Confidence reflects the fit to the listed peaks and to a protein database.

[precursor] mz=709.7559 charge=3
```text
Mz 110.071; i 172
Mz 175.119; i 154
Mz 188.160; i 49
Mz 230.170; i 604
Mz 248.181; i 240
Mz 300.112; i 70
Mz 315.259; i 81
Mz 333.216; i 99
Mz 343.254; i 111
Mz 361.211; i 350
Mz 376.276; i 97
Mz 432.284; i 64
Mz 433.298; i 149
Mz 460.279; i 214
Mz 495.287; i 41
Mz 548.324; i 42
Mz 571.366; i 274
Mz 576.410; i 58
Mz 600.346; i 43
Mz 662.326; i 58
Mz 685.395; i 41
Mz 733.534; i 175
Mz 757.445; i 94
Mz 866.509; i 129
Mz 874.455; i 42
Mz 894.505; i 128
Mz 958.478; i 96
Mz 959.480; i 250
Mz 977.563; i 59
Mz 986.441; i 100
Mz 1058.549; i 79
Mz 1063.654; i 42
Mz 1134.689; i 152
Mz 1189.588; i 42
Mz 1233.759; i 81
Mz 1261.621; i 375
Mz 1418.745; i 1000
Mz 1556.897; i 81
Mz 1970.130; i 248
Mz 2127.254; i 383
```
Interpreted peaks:
mz,ion
376.276,y1
733.534,y2
1063.654,y5
1134.689,y6
1233.759,y7
1556.897,y9
343.254,b1
571.366,b3
757.445,b4
894.505,b5
315.259,a1
866.509,a5
2127.254,precursor
110.071,imm. H
230.170,tag ion
Sequence: [TMT6plex]-ILDWHVANTDK[TMT6plex]K[TMT6plex]
Est. probability: 0.99
Not ruled out: none found
Bond coverage: 8 of 11
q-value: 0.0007
From protein: Transaldolase (TALDO1, P37837)
Residues: 193-204
Organism: Homo sapiens
Observed mass: 2126.246 Da
Residues whose order the peaks leave open: L2-D3, N8-D10

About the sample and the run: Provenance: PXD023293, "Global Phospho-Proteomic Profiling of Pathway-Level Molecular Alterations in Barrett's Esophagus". The sample comes from Homo sapiens. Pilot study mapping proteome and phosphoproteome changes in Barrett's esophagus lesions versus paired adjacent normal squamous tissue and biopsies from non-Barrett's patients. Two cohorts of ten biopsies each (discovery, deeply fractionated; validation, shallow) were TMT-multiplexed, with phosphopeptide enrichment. Sample conditions: material: esophageal biopsy; multiplexed: Barrett's esophagus, paired adjacent normal and non-Barrett's control biopsies. The digesting enzyme was trypsin. The instrument was Q Exactive HF-X. These are deconvoluted peaks, so an ion of higher charge, the precursor included, can appear at its 1+ m/z.